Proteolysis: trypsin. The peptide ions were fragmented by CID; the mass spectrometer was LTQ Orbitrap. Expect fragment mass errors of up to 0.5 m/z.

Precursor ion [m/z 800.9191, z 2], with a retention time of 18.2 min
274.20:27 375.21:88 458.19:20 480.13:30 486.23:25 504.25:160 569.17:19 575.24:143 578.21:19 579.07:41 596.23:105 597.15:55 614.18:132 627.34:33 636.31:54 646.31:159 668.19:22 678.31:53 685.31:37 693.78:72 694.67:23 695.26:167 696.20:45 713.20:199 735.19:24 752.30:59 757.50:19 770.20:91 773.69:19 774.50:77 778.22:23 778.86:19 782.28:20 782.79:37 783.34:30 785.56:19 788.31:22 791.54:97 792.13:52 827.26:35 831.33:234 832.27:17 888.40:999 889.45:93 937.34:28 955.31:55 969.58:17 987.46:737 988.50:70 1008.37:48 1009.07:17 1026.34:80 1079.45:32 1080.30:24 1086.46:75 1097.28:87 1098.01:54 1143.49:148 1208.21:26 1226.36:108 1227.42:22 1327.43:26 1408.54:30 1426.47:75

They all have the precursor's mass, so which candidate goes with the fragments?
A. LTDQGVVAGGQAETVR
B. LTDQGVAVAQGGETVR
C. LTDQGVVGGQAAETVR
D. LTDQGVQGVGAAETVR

LTDQGVVGGQAAETVR, option C. Looking at matched b and y ions, we get 18 for A, 15 for B, 24 for C and 18 for D.

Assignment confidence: very high
Ions assigned:
* 274.20 = y2+
* 375.21 = y3+
* 504.25 = y4+
* 575.24 = y5+
* 646.31 = y6+
* 774.50 = y7+
* 831.33 = y8+
* 888.40 = y9+
* 987.46 = y10+
* 1086.46 = y11+
* 1143.49 = y12+
* 636.31 = y13++
* 693.78 = y14++
* 458.19 = b4+
* 614.18 = b6+
* 713.20 = b7+
* 770.20 = b8+
* 827.26 = b9+
* 955.31 = b10+
* 1026.34 = b11+
* 1097.28 = b12+
* 1226.36 = b13+
* 1327.43 = b14+
* 1426.47 = b15+
* 486.23 = y4-H2O+
* 596.23 = b6-H2O+
* 695.26 = b7-H2O+
* 752.30 = b8-H2O+
* 937.34 = b10-H2O+
* 1008.37 = b11-H2O+
* 1079.45 = b12-H2O+
* 1408.54 = b15-H2O+
* 685.31 = a7+
* 791.54 = precursor-H2O++
* 832.27 = y8+ iso1
* 889.45 = y9+ iso1
* 988.50 = y10+ iso1
* 1227.42 = b13+ iso1